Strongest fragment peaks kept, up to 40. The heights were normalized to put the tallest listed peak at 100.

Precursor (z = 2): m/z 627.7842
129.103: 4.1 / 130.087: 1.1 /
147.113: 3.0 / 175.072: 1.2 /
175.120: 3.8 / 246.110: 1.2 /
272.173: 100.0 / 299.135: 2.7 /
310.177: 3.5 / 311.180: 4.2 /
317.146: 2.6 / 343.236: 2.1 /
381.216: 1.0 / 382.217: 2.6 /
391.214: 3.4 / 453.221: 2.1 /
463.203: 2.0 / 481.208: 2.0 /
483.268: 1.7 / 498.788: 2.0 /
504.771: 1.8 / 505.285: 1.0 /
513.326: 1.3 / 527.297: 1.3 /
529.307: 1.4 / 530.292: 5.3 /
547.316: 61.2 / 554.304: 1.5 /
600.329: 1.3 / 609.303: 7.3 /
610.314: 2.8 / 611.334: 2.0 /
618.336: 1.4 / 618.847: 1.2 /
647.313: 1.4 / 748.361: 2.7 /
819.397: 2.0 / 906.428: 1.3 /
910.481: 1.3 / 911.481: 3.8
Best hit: SSSSSATSADQAR
Confidence: 0.90
PTMs: none; Error: +4.3 ppm; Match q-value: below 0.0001; Organism: Nitratidesulfovibrio vulgaris
Marked peaks: y(1) 175.120, y(6) 647.313, y(7) 748.361, y(8) 819.397, y(9) 906.428, b(2) 175.072

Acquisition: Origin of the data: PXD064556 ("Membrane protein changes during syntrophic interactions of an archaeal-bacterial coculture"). The study covers Nitratidesulfovibrio vulgaris str. Hildenborough and Methanococcus maripaludis S2. Experimental condition: material: whole cells; medium: CCMA medium, anaerobic, 37 °C; time: stationary phase. The proteins were cleaved with trypsin. Run on Orbitrap Exploris 480, fragmented with HCD.